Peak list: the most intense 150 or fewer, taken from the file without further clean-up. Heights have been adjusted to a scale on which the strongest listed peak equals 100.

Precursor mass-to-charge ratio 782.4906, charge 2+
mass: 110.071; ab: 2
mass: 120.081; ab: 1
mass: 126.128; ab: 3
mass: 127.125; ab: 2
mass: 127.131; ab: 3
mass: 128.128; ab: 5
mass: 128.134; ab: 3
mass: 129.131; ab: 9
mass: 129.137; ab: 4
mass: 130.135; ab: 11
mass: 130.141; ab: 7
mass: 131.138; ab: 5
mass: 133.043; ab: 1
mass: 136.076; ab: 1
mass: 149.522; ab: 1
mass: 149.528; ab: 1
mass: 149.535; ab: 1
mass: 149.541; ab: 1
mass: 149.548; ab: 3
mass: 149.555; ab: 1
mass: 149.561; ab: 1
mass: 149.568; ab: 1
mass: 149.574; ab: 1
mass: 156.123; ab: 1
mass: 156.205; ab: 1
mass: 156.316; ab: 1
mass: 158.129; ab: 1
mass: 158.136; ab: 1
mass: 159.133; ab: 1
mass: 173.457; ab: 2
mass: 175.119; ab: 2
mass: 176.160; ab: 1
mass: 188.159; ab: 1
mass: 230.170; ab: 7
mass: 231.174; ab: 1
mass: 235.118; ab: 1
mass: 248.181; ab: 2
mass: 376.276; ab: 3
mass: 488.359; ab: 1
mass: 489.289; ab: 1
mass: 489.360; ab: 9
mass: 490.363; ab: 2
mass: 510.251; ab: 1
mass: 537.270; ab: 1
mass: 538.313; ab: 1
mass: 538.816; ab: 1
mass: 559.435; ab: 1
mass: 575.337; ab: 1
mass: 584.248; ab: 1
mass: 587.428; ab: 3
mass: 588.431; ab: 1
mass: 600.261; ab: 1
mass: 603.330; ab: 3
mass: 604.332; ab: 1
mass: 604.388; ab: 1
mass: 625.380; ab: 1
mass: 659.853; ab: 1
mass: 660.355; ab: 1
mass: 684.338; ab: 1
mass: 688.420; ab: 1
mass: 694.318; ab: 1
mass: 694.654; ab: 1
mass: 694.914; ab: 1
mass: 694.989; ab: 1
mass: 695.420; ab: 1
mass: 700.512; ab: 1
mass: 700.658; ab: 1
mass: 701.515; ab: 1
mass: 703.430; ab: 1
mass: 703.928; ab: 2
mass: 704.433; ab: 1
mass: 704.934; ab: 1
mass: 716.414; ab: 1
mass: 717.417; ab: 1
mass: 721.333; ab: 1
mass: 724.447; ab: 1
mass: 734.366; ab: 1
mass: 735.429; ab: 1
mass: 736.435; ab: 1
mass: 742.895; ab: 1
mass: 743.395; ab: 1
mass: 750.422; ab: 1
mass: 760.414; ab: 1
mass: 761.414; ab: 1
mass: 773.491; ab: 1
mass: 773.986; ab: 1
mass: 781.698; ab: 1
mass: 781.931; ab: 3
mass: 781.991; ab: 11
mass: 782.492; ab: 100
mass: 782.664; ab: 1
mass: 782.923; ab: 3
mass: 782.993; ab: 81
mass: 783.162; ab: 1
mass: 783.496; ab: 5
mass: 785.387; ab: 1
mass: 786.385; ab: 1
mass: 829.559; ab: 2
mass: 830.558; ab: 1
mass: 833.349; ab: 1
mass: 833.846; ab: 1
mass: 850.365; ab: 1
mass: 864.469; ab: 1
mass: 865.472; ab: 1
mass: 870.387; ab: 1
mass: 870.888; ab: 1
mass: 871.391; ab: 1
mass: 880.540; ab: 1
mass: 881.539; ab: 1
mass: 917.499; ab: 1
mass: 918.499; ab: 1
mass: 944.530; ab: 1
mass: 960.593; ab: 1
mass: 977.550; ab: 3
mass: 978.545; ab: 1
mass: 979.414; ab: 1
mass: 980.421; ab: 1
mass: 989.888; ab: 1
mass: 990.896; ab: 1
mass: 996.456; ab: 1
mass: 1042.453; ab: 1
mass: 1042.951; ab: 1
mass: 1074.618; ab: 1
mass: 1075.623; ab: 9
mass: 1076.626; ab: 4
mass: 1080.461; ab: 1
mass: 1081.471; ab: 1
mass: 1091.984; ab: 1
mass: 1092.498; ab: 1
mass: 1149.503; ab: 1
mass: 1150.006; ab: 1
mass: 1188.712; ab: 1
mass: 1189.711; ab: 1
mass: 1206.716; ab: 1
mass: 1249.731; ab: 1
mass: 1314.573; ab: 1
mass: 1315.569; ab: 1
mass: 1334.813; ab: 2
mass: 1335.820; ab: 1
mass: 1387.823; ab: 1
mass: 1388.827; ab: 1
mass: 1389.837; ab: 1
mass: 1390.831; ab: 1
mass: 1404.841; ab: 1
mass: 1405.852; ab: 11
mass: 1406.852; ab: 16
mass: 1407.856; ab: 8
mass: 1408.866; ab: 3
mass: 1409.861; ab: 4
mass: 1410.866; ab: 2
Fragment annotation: 126.128 tag reporter, 127.125 tag reporter, 127.131 tag reporter, 128.128 tag reporter, 128.134 tag reporter, 129.131 tag reporter, 129.137 tag reporter, 130.135 tag reporter, 130.141 tag reporter, 131.138 tag reporter, 230.170 intact tag, 231.174 intact tag isotope, 376.276 y1, 489.289 y6++, 489.360 y2, 490.363 y2 isotope, 538.313 b5++, 538.816 b5++ isotope, 559.435 a1, 587.428 b1, 588.431 b1 isotope, 604.388 y3, 700.512 b2, 701.515 b2 isotope, 717.417 y4-H2O, 735.429 y4, 736.435 y4 isotope, 773.491 precursor-H2O++, 773.986 precursor-H2O++ isotope, 782.492 precursor++, 782.993 precursor++ isotope, 783.496 precursor++ 2nd isotope, 829.559 b3, 830.558 b3 isotope, 864.469 y5, 865.472 y5 isotope, 960.593 b4, 977.550 y6, 978.545 y6 isotope, 1075.623 b5, 1076.626 b5 isotope, 1188.712 b6, 1189.711 b6 isotope
Proposed peptide: (tmt)-K(tmt)LEMDLK(tmt)
Confidence: 0.99
Mass error: -0.5 ppm
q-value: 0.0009
From protein: Myosin-9 (MYH9, P35579)
Organism: Homo sapiens
Precursor neutral mass: 1562.967 Da

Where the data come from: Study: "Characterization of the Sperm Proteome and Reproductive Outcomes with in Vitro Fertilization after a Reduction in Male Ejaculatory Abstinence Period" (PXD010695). Taxon: Homo sapiens. Experimental condition: material: sperm from semen; clinical group: normal. Proteolysis: trypsin. Acquisition details: instrument Orbitrap Fusion, fragmentation HCD.